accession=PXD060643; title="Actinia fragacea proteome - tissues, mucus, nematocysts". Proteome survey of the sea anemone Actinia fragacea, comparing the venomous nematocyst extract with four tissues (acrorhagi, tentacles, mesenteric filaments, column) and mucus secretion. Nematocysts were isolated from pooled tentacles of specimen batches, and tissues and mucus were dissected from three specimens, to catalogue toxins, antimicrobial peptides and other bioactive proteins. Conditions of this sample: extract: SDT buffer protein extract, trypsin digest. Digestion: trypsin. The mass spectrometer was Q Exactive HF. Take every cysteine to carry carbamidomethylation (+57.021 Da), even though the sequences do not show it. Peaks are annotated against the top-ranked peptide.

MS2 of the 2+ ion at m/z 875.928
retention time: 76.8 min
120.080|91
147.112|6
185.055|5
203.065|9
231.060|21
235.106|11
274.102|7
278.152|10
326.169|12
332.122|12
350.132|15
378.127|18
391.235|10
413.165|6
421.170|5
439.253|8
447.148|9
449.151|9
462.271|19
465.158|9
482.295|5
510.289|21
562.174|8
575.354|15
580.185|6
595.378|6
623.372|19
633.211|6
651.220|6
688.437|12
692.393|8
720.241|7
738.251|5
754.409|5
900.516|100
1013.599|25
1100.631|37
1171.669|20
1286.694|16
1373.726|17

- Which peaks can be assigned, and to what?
  imm. F 120.080, y_1 147.112, a_2 203.065, b_2 231.060, internal FS 235.106, internal SDA 274.102, y_2 278.152, internal LPD 326.169, a_3 350.132, b_3 378.127, y_3 391.235, internal FSDA 421.170, internal LPDI 439.253, b_4-H2O 447.148, y_4 462.271, b_4 465.158, internal PDILA 510.289, b_5-H2O 562.174, y_5 575.354, b_5 580.185, internal PDILAL 623.372, b_6-H2O 633.211, b_6 651.220, y_6 688.437, b_7-H2O 720.241, b_7 738.251, y_8 900.516, y_9 1013.599, y_10 1100.631, y_11 1171.669, y_12 1286.694, y_13 1373.726

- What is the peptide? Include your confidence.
  1) DDFSDASLPDILALMK (very likely)

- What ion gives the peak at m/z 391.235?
  The peak at m/z 391.235 is assigned to y_3, which represents the last 3 residues (LMK), charge 1+.

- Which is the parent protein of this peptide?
  Alpha-actinin-1-like (LOC116297027, A0A6P8HXB0, Actinia tenebrosa), residues 415 to 430.